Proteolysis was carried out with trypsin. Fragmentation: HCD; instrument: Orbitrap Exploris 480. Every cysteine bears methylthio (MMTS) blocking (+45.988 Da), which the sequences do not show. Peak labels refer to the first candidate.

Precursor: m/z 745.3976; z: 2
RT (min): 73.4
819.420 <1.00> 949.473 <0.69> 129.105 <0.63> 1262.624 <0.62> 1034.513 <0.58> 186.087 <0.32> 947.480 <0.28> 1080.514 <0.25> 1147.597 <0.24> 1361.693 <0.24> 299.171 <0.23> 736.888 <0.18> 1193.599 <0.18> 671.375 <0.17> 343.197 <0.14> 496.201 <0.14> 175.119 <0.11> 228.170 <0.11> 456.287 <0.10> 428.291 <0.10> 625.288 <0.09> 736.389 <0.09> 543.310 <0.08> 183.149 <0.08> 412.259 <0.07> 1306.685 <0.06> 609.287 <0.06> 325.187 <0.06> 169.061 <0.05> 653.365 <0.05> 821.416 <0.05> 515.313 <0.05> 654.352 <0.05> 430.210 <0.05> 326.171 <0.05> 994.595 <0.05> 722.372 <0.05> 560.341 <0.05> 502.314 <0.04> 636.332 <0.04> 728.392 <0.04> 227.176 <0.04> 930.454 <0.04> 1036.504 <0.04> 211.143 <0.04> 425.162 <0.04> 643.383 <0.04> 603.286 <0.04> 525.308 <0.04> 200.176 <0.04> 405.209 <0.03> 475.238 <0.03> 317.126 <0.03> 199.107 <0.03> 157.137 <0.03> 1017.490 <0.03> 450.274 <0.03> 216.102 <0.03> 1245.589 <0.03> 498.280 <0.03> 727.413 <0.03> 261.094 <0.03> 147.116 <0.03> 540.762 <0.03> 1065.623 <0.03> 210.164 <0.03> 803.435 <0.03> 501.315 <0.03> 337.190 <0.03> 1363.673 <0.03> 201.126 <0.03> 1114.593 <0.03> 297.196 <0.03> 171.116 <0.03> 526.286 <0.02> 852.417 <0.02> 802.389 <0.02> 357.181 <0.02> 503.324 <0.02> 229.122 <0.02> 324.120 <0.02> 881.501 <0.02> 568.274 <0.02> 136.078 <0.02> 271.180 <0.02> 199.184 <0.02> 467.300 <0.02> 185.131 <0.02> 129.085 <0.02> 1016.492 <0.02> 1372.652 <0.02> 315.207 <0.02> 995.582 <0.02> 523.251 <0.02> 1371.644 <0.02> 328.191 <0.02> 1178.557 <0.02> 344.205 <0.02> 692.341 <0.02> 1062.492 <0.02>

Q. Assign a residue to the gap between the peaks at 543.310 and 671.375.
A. The spacing of 128.065 matches glutamine (Q), whose residue mass is 128.059.

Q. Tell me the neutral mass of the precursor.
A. 1488.781 Da, found by subtracting 1.00728 from the m/z and multiplying the difference by 2.

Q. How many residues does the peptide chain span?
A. Peptide length = 13 residues.

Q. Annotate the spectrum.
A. 175.119 is y1, 200.176 is a2, 210.164 is b2-18, 211.143 is b2-17, 227.176 is int LI, 228.170 is b2, 315.207 is a3, 324.120 is y2, 325.187 is b3-18, 326.171 is b3-17, 343.197 is b3, 425.162 is y3, 456.287 is b4, 496.201 is y4, 525.308 is b5-18, 526.286 is b5-17, 543.310 is b5, 609.287 is y5, 653.365 is b6-18, 654.352 is b6-17, 671.375 is b6, 722.372 is y6, 736.389 is precursor-18(2+), 736.888 is precursor-17(2+), 802.389 is y7-17, 819.420 is y7, 881.501 is b8, 930.454 is y8-17, 947.480 is y8, 994.595 is b9, 1016.492 is y9-18, 1017.490 is y9-17, 1034.513 is y9, 1065.623 is b10, 1147.597 is y10, 1245.589 is y11-17, 1262.624 is y11, 1361.693 is y12

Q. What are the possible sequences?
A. KVDLSQPLIATCR
Certainty: 0.99
Lower-ranked matches: none
Likely co-fragmented peptide: GQILMPNIGYGSNK (2+), giving 186.087 is b2, 299.171 is b3, 405.209 is y4, 568.274 is y5, 852.417 is y8, 949.473 is y9, 1080.514 is y10, 1193.599 is y11, 1306.685 is y12